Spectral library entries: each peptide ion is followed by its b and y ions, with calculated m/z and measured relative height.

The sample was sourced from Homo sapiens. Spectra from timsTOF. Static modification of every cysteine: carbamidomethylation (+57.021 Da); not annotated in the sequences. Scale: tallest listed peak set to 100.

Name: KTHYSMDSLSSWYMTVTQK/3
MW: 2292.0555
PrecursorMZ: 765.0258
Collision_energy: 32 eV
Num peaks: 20
367.2088 54 b3
376.2191 30 y3
432.1895 44 b7^2+
475.2875 19 y4
575.7635 97 b10^2+
576.3351 54 y5
619.2795 38 b11^2+
707.3756 86 y6
712.3192 100 b12^2+
793.8508 51 b13^2+
859.3711 76 b14^2+
870.4390 20 y7
909.8949 42 b15^2+
950.4036 49 b8
959.4291 35 b16^2+
1056.5183 48 y8
1063.4877 12 b9
1073.9823 27 b18^2+
1143.5503 42 y9
1150.5198 27 b10

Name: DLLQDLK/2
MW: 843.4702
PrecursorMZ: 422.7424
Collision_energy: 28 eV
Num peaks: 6
260.1969 100 y2
342.2024 27 b3
375.2238 38 y3
503.2824 24 y4
616.3665 48 y5
729.4505 36 y6

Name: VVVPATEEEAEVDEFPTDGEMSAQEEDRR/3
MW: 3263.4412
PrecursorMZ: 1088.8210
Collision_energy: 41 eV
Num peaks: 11
696.3926 80 b7
948.9051 27 y16^2+
954.4778 63 b9
990.4599 100 y8
1006.4185 59 y17^2+
1055.9528 84 y18^2+
1155.9926 52 y20^2+
1220.5139 66 y21^2+
1484.1252 31 y26^2+
1533.6594 46 y27^2+
1620.6919 72 y14

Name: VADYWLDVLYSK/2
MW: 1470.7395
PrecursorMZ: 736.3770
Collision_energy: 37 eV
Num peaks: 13
286.1397 54 b3
397.2082 23 y3
449.2031 20 b4
510.2922 54 y4
609.3607 20 y5
635.2824 50 b5
724.3876 55 y6
837.4716 100 y7
863.3934 88 b7
962.4618 44 b8
1023.5510 50 y8
1186.6143 67 y9
1301.6412 74 y10

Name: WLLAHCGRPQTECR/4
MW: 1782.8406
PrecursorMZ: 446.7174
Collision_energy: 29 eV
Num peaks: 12
300.1707 49 b2
335.1496 27 y2
395.6793 58 y6^2+
502.2405 77 y8^2+
565.2399 41 y4
582.2559 100 y9^2+
621.3508 25 b5
650.7853 53 y10^2+
686.3039 44 y11^2+
693.2985 37 y5
742.8459 48 y12^2+
790.3512 66 y6

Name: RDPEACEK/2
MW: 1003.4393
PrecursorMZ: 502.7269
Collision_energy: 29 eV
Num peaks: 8
369.1881 75 b3
436.1860 52 y3
498.2307 78 b4
507.2232 100 y4
569.2678 44 b5
636.2657 35 y5
729.2985 42 b6
733.3185 100 y6

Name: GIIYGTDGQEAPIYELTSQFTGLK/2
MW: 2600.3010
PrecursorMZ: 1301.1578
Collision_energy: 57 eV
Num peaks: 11
317.2183 68 y3
418.2660 37 y4
565.3344 42 y5
605.3293 37 b6
693.3930 56 y6
881.4727 8 y8
905.4363 100 b9
994.5568 45 y9
1034.4789 27 b10
1105.5160 15 b11
1123.5994 16 y10

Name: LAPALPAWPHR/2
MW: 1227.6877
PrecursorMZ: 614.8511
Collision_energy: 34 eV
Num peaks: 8
282.1812 55 b3
466.3024 30 b5
595.3099 59 y4
666.3470 38 y5
763.3998 100 y6
876.4839 21 y7
947.5210 21 y8
1044.5737 29 y9

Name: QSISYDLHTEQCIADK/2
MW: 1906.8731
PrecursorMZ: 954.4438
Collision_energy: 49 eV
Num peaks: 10
416.2140 58 b4
579.2773 79 b5
694.3043 38 b6
734.3502 18 y6
807.3883 46 b7
863.3928 100 y7
944.4472 63 b8
964.4404 41 y8
1101.4994 36 y9
1214.5834 28 y10

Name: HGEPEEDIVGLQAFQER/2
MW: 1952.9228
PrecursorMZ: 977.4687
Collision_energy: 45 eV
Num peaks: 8
324.1302 93 b3
550.2256 100 b5
579.2885 69 y4
778.3842 54 y6
794.2952 51 b7
907.3792 31 b8
948.4897 55 y8
1006.4476 13 b9

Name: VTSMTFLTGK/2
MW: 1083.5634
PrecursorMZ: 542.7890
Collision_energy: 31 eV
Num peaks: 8
201.1234 41 b2
418.2660 100 y4
520.2436 60 b5
565.3344 53 y5
666.3821 39 y6
797.4226 56 y7
884.4546 56 y8
985.5023 54 y9

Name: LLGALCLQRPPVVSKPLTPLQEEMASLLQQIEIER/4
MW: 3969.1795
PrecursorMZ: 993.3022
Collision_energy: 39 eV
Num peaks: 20
304.1616 94 y2
355.2340 64 b4
417.2456 72 y3
458.2484 53 y7^2+
468.3181 46 b5
514.7904 50 y8^2+
546.2882 66 y4
571.3324 41 y9^2+
614.8484 61 y10^2+
659.3723 52 y5
741.4327 17 b7
787.4308 52 y6
915.4894 47 y7
1028.5735 100 y8
1077.6453 39 b20^2+
1141.6576 39 y9
1141.6744 28 b21^2+
1169.6198 82 y20^2+
1228.6896 7 y10
1371.7559 54 b25^2+